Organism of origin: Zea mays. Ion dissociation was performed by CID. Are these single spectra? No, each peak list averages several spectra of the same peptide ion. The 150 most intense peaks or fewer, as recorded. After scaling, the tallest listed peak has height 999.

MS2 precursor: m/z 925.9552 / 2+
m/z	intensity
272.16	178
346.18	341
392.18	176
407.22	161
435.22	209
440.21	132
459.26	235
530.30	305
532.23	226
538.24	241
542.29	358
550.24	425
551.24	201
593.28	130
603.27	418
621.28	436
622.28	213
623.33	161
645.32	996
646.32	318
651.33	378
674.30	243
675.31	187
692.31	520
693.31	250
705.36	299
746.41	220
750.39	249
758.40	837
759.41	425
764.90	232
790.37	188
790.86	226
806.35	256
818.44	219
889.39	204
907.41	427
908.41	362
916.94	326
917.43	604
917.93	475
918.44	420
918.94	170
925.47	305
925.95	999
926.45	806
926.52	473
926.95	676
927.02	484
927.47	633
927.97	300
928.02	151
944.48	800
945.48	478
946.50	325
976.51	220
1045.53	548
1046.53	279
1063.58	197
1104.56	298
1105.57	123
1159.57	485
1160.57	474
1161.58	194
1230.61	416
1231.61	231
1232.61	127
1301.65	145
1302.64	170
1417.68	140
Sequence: ASLYDAANTWIDALNGR
Assignment confidence: 99%
Matched intensity: 77%
Bonds covered: 12 of 16
Annotated peaks: 925.95 (precursor^2+), 645.32 (y6), 758.40 (y7), 926.45 (precursor^2+ iso1), 944.48 (y8), 926.95 (precursor^2+ iso2), 917.43 (precursor-NH3^2+), 1045.53 (y9), 692.31 (b7), 1159.57 (y10), 945.48 (y8 iso1), 917.93 (precursor-NH3^2+ iso1), 1160.57 (y10 iso1), 621.28 (b6), 907.41 (b9), 550.24 (b5), 759.41 (y7 iso1), 918.44 (precursor-NH3^2+ iso2), 603.27 (b6-H2O), 1230.61 (y11), 651.33 (y12^2+), 908.41 (b9 iso1), 346.18 (y3), 916.94 (precursor-H2O^2+), 946.50 (y8 iso2), 646.32 (y6 iso1), 530.30 (y5), 1046.53 (y9 iso1), 806.35 (b8), 693.31 (b7 iso1), 674.30 (b7-H2O), 459.26 (y4), 1231.61 (y11 iso1), 790.86 (y14^2+ iso1), 532.23 (b5-H2O), 622.28 (b6 iso1), 435.22 (b4), 889.39 (b9-H2O), 551.24 (b5 iso1), 1161.58 (y10 iso2), 790.37 (y14^2+), 675.31 (b7-H2O iso1), 272.16 (b3), 392.18 (LYD internal), 918.94 (precursor-NH3^2+ iso3), 1302.64 (y12 iso1), 407.22 (a4), 1301.65 (y12), 593.28 (a6), 1232.61 (y11 iso2)